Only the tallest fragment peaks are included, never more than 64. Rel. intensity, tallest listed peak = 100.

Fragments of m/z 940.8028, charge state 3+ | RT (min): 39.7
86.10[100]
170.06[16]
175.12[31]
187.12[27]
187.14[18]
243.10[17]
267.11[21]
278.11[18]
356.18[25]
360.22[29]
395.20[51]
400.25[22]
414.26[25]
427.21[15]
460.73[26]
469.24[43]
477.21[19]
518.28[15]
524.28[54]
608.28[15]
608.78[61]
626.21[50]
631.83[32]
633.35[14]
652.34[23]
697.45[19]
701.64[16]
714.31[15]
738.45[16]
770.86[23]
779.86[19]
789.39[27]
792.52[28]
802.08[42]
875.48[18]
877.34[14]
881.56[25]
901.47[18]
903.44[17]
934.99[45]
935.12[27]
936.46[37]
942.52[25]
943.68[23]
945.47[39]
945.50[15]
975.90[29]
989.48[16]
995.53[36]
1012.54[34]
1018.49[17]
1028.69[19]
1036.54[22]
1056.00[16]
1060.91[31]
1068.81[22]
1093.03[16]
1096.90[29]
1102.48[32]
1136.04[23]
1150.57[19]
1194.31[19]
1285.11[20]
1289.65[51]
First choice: (ac)-AELSQMERDLETIINVFHQYSVR
Posterior probability: 80%
Runners-up: (ac)-AELSQMERDIETIINVFHQYSVR (prob. 20%)
The sequence fits with Ile and with Leu.
Precursor neutral mass: 2819.387 Da
Annotated peaks (top candidate): 86.10 -> Imm-L/I; 524.28 -> y4; 1289.65 -> y21++; 395.20 -> y6++; 936.46 -> y7; 995.53 -> y16++; 631.83 -> y10++; 1102.48 -> b9; 175.12 -> y1; 789.39 -> y6; 935.12 -> precursor-NH3+++; 356.18 -> b3; 770.86 -> b13-H2O++; 652.34 -> y5; 779.86 -> b13++; 243.10 -> b2; 1018.49 -> y8-NH3; 518.28 -> y8++; 608.28 -> b10++; 714.31 -> b12-H2O++

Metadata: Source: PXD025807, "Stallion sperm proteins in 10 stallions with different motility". The sample under study is from Equus caballus. The sample: material: spermatozoa; method: reversed-phase UHPLC, positive ESI, Q-TOF, auto MS/MS, label-free. The protein sample was treated with trypsin for digestion. Frag. method: CID.